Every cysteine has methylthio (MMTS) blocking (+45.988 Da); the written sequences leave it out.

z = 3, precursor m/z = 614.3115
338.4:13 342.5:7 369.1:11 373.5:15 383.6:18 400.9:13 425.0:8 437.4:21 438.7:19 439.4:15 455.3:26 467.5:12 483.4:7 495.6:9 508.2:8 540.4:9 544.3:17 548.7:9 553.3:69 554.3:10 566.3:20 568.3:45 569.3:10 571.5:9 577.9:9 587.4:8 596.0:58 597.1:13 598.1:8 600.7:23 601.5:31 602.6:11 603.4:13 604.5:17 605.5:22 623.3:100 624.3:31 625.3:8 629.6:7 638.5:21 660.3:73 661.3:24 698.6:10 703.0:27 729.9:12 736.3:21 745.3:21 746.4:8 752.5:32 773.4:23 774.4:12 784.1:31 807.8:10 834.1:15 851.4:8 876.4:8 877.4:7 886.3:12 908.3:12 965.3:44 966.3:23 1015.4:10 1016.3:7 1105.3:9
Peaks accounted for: b7(2+) = 438.7, b8(2+) = 467.5, y9(2+) = 483.4, b9(2+) = 495.6, b10-H2O(2+) = 544.3, y10(2+) = 548.7, b10(2+) = 553.3, y4 = 566.3, y5 = 623.3, y5 13C = 624.3, b12(2+) = 638.5, b13(2+) = 703.0, y13(2+) = 729.9, y6 = 736.3, b6 = 745.3, b6 13C = 746.4, b14(2+) = 752.5, b15(2+) or y15-H2O(2+) = 834.1, y7 = 851.4, b7 = 876.4, y8 = 908.3, y9 = 965.3, y9 13C = 966.3
Assignment: RLISM[+15.9949]QMGGDLGEVYR (0.90) or RLISMQM[+15.9949]GGDLGEVYR (0.05)
Too few site-determining ions to place the modification firmly.
Mods: oxidation on M5 | Calculated monoisotopic mass: 1839.8971 Da | Precursor mass error: +8.4 ppm | Share of listed intensity explained: 44% | Backbone bonds with an ion: 10 of 15 | Neutral mass: 1839.913 Da | Order taken from the database: R1-I3, S4-Q6, Y15-R16

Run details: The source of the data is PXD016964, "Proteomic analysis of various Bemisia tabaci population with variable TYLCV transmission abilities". The sample analysed here came from Bemisia tabaci. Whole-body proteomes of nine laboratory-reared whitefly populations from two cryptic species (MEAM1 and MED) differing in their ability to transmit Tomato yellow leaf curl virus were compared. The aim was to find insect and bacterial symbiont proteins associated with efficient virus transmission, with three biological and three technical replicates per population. Conditions of this sample: material: whole adult insects; medium: cotton seedlings. The digest was prepared with trypsin. The spectra were recorded on LTQ Orbitrap Velos. Expect fragment mass errors of up to 0.5 m/z.